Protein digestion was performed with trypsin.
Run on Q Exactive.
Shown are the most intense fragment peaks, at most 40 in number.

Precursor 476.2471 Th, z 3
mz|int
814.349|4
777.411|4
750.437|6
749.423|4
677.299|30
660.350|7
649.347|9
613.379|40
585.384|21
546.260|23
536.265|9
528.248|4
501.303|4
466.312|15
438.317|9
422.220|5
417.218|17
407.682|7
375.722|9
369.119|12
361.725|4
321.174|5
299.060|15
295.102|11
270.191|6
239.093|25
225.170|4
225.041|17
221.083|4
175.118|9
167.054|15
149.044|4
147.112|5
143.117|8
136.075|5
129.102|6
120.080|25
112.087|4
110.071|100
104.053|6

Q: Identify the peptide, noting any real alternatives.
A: RIPVFHMEAGNR
Conf.: 0.99

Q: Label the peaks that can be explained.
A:
- 175.12: y1
- 417.22: y4
- 546.26: y5
- 677.30: y6
- 407.68: y7++
- 270.19: b2
- 466.31: b4
- 613.38: b5
- 750.44: b6
- 375.72: b6++
- 528.25: y5-H2O
- 438.32: a4
- 585.38: a5
- 104.05: imm M
- 110.07: imm H
- 112.09: imm R-NH3
- 120.08: imm F